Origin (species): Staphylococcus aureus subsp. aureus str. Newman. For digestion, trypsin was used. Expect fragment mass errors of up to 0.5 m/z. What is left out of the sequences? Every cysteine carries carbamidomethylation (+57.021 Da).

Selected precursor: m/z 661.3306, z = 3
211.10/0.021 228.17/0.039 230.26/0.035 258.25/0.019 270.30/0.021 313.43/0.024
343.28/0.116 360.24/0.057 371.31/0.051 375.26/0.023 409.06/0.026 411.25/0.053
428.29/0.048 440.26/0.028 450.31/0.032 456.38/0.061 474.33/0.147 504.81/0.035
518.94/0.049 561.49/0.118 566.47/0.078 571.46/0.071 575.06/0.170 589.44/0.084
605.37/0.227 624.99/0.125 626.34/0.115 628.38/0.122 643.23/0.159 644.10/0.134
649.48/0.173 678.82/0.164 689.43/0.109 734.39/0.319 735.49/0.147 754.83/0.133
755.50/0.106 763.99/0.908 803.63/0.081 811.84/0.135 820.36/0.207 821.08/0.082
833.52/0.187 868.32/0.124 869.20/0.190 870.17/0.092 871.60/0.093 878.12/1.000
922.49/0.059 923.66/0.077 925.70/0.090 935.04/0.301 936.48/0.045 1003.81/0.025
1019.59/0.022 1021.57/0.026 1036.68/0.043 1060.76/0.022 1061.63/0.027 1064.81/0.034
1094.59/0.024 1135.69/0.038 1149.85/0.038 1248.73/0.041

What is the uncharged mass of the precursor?
From (m/z − 1.00728) × 3 we get 1980.970 Da.

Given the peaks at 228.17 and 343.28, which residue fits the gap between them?
Observed 115.11, residue mass 115.03, matched to aspartate (D).

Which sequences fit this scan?
LNDLGLTGHDIVEMNGQR
Confidence in the match: near certain

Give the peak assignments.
{"y3": 360.24, "y4": 474.33, "y5": 605.37, "y6": 734.39, "y7": 833.52, "y9": 1061.63, "y11^2": 628.38, "y12^2": 678.82, "y14^2": 763.99, "y15^2": 820.36, "y16^2": 878.12, "y17^2": 935.04, "b2": 228.17, "b3": 343.28, "b6": 626.34, "b10": 1036.68, "b10^2": 518.94, "b12": 1248.73, "b12^2": 624.99, "b13^2": 689.43, "y16-H2O^2": 869.20, "b2-NH3": 211.10, "b10-NH3": 1019.59, "b11-H2O^2": 566.47, "a4": 428.29, "b14^2 or y14-H2O^2": 754.83}

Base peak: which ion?
Peak m/z 878.12 -> y16^2: the last 16 residues (DLGLTGHDIVEMNGQR), charge 2+.

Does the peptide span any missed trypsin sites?
It has none.